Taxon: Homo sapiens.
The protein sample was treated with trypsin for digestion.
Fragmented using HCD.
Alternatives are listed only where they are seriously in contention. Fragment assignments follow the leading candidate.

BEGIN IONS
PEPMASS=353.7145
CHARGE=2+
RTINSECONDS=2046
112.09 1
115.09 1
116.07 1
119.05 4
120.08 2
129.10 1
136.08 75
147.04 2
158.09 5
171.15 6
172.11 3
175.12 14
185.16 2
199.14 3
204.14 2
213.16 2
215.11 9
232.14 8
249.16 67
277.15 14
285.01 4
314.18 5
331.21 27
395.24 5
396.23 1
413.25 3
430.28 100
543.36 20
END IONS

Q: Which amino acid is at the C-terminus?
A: R, that is, arginine.

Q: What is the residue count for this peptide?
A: It contains 6 residues.

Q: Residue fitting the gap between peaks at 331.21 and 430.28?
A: The distance between the peaks is 99.07, which fits the residue mass of valine (V), 99.07.

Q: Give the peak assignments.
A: {"430.28": "y4", "136.08": "imm. Y", "249.16": "a2", "331.21": "y3", "543.36": "y5", "175.12": "y1", "277.15": "b2", "215.11": "y2-NH3", "232.14": "y2", "171.15": "VV-CO internal", "158.09": "y1-NH3", "314.18": "y3-NH3", "413.25": "y4-NH3", "199.14": "VV internal", "185.16": "LV-CO internal", "213.16": "LV internal", "112.09": "imm. R-NH3"}

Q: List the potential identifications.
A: {"YLVVGR": "confident"}

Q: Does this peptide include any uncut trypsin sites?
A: Count: 0.